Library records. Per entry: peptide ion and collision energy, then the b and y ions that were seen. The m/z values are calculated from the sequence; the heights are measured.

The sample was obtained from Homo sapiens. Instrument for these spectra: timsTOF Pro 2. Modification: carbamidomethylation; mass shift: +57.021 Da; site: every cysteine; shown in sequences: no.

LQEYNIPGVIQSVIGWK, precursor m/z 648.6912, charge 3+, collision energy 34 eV
390.2136 68 y3
503.2976 55 y4
534.2559 96 b4
592.3453 86 y11++
602.3661 61 y5
648.2988 100 b5
689.3981 29 y6
761.3828 69 b6
817.4567 64 y7
915.4570 9 b8
930.5407 84 y8
1014.5255 53 b9
1086.6306 69 y10
1127.6095 55 b10
1183.6833 37 y11

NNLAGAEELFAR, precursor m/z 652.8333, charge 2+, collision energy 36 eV
229.0931 12 b2
342.1772 35 b3
393.2245 11 y3
413.2143 4 b4
470.2358 7 b5
506.3085 11 y4
541.2729 10 b6
635.3511 18 y5
670.3155 6 b7
764.3937 19 y6
799.3581 3 b8
835.4308 21 y7
892.4523 100 y8
912.4421 2 b9
963.4894 72 y9
1059.5105 2 b10
1076.5735 39 y10
1190.6165 4 y11

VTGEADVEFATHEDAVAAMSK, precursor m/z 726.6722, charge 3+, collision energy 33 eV
234.1448 64 y2
387.1874 62 b4
436.2224 38 y4
458.2245 25 b5
507.2596 52 y5
529.7504 55 y10++
573.2515 64 b6
580.2742 33 y11++
606.3279 43 y6
615.7928 54 y12++
672.3199 35 b7
677.3651 35 y7
689.3270 94 y13++
753.8483 65 y14++
792.3920 37 y8
801.3625 23 b8
803.3825 70 y15++
860.8960 76 y16++
896.4146 56 y17++
921.4346 40 y9
960.9359 75 y18++
989.4465 100 y19++
1039.9705 52 y20++
1058.4935 13 y10
1120.5157 26 b11
1159.5413 37 y11
1230.5784 44 y12

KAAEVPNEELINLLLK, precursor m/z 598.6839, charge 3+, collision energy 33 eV
373.2809 49 y3
486.3650 21 y4
499.2875 43 b5
600.4079 63 y5
648.3821 60 y11++
654.8433 56 b12++
710.3832 24 b7
711.3854 70 b13++
713.4920 52 y6
762.4376 66 y13++
767.9274 52 b14++
824.4694 39 b15++
826.5760 42 y7
833.4747 41 y15++
839.4258 46 b8
955.6187 55 y8
968.4683 100 b9
1084.6613 32 y9